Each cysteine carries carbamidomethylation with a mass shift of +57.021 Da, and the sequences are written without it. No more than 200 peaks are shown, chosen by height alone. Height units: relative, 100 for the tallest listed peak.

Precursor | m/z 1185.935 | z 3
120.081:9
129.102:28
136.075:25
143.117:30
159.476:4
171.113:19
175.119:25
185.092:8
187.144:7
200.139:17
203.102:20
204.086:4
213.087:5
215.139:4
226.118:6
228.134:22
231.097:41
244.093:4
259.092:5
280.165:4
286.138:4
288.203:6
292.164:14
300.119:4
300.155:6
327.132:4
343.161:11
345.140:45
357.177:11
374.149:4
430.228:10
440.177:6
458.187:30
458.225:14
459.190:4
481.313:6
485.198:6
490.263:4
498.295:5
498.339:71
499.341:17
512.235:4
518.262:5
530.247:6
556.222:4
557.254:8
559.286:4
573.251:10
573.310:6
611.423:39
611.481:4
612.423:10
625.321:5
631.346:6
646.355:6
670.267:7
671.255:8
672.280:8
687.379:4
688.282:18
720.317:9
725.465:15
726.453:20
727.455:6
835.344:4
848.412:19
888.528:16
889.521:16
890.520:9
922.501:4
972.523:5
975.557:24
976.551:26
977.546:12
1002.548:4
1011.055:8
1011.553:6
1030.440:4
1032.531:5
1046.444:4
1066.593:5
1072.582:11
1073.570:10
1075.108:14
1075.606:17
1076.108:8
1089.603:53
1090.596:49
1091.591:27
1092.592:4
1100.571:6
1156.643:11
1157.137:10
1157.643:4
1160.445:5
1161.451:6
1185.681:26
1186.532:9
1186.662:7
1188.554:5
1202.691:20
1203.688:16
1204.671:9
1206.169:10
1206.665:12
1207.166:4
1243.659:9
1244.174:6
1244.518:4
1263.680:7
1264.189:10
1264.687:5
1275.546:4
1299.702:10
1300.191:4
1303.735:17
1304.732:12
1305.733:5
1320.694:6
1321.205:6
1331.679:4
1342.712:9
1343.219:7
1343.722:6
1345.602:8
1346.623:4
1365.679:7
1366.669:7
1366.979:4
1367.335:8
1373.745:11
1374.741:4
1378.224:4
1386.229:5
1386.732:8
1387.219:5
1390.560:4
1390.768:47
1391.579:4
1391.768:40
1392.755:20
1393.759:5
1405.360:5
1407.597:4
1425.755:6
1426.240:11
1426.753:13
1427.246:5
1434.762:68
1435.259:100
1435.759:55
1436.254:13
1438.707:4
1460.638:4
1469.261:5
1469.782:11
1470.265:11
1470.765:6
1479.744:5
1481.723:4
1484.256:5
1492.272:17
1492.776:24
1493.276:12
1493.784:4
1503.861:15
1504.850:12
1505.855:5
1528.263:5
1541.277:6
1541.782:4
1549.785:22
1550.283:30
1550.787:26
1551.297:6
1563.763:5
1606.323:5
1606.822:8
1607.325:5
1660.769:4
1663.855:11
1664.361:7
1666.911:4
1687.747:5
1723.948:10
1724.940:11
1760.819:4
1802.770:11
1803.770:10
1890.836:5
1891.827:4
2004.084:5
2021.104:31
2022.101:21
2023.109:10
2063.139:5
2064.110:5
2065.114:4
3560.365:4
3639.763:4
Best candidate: TENLDDPSSADVYKPSLGYISTLNSYNLPILR (0.99)
Modifications: none
Cleavages seen: 26 of 31
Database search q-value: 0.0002
Termini: one end was not made by the enzyme
Stretches of unproven order: T1-E2, S9-A10, P15-L17, P29-I30
Assigned peaks: y1 at 175.119 | y2 at 288.203 | y4 at 498.339 | y5 at 611.423 | y6 at 725.465 | y7 at 888.528 | y8 at 975.557 | y9 at 1089.603 | y10 at 1202.691 | y11 at 1303.735 | y12 at 1390.768 | y13 at 1503.861 | y14 at 1666.911 | y15 at 1723.948 | y18 at 2021.104 | y18++ at 1011.055 | y19++ at 1075.108 | y20++ at 1156.643 | y21++ at 1206.169 | y22++ at 1263.680 | y24++ at 1342.712 | y25++ at 1386.229 | y26++ at 1434.762 | y27++ at 1492.272 | y28++ at 1549.785 | y29++ at 1606.323 | b2 at 231.097 | b3 at 345.140 | b4 at 458.225 | b5 at 573.251 | b6 at 688.282 | b10 at 1030.440 | b13 at 1407.597 | y4-NH3 at 481.313 | y9-NH3 at 1072.582 | y12-NH3 at 1373.745 | y12-NH3++ at 687.379 | y18-NH3 at 2004.084 | y18-NH3++ at 1002.548 | y19-NH3++ at 1066.593 | y26-H2O++ at 1425.755 | y28-NH3++ at 1541.277 | b2-H2O at 213.087 | b3-H2O at 327.132 | b5-NH3 at 556.222 | b6-H2O at 670.267 | b6-NH3 at 671.255 | b13-NH3 at 1390.560 | a2 at 203.102 | a4 at 430.228 | int LG-CO at 143.117 | int LG at 171.113 | int PS at 185.092 | int TL-CO at 187.144 | int NL-CO at 200.139 | int TL at 215.139 | int NL at 228.134 | int EN at 244.093 | int ADV at 286.138 | int YK at 292.164 | int DPS at 300.119 | int NLD at 343.161 | int ENL at 357.177 | int NLDD at 458.187 | int PSLGY at 518.262 | int PSSADV at 557.254 | int PSLGYI at 631.346 | immonium Y at 136.075 | int NLDD M+1 at 459.190 | y4 M+1 at 499.341 | y5 M+1 at 612.423 | y18++ M+1 at 1011.553 | y19++ M+1 at 1075.606 | y19++ M+2 at 1076.108 | y20++ M+1 at 1157.137 | y20++ M+2 at 1157.643 | y10 M+1 at 1203.688 | y21++ M+1 at 1206.665 | y21++ M+2 at 1207.166 | y22++ M+1 at 1264.189 | y22++ M+2 at 1264.687 | y11 M+1 at 1304.732 | y11 M+2 at 1305.733 | y24++ M+1 at 1343.219 | y24++ M+2 at 1343.722 | y12-NH3 M+1 at 1374.741 | y25++ M+1 at 1386.732 | y12 M+1 at 1391.768 | y26++ M+1 at 1435.259 | y26++ M+2 at 1435.759 | y26++ M+3 at 1436.254 | y27++ M+1 at 1492.776 | y27++ M+2 at 1493.276 | y27++ M+3 at 1493.784 | y28-NH3++ M+1 at 1541.782 | y28++ M+1 at 1550.283 | y28++ M+2 at 1550.787 | y28++ M+3 at 1551.297 | y29++ M+1 at 1606.822 | y29++ M+2 at 1607.325 | y15 M+1 at 1724.940 | y18 M+1 at 2022.101 | y18 M+2 at 2023.109

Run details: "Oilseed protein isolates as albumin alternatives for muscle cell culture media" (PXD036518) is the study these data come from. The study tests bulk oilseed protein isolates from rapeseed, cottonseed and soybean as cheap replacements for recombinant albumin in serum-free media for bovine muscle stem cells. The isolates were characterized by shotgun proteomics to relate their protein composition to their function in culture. Sample conditions: organism: Brassica napus; material: rapeseed protein isolate; extract: alkaline extraction, acid precipitation, soluble at pH 7.2, ultrafiltration 3 kDa. Enzyme: trypsin. The spectra come from Orbitrap Exploris 480, and fragmentation was by HCD.